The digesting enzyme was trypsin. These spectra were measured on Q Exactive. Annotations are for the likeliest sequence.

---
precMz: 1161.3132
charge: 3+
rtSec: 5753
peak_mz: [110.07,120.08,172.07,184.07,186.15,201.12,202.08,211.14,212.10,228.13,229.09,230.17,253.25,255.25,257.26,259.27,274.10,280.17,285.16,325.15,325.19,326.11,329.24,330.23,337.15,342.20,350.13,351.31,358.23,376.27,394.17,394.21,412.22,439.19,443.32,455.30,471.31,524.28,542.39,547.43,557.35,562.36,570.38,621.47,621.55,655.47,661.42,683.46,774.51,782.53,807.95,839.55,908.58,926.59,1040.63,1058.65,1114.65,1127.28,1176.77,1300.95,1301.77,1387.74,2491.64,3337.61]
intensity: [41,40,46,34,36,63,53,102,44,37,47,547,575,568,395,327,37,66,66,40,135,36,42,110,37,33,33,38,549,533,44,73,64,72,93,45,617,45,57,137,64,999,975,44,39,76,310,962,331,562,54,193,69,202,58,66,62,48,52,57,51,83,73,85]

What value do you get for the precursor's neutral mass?
By the relation M = (m/z − 1.00728) × 3, M is 3480.918 Da.

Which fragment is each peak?
internal-GN (172.07); internal-NS-H2O (184.07); internal-SL (201.12); internal-NS (202.08); internal-PL (211.14); internal-NP (212.10); internal-LN (228.13); internal-NN (229.09); whole tag (230.17); internal-GTD (274.10); internal-LGN (285.16); internal-NPL (325.19); a1 (330.23); b1 (358.23); y1 (376.27); internal-PLNS (412.22); a2 (443.32); b2 (471.31); a3 (542.39); y2 (562.36); b3 (570.38); a4 (655.47); y3 (661.42); b4 (683.46); y4 (774.51); b5 (782.53); b6 (839.55); b7-H2O (908.58); b7 (926.59); y7 (1058.65); b9 (1114.65); b12 (1387.74)

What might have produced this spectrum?
[TMT6plex]-QIVLVGSMGGTDLNNPLNSLGNGNILVWK[TMT6plex]
Probability correct: 99%
Not ruled out: none

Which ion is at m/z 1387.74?
The peak at m/z 1387.74 comes from b12, that is, the first 12 residues (QIVLVGSMGGTD), charge 1+.

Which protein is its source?
NAD(P)-binding domain-containing protein (KIW84_034442, A0A9D4Y402, Pisum sativum), residues 203 to 231.

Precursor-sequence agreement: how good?
We calculate m/z 1161.3129, so the error is +0.3 ppm.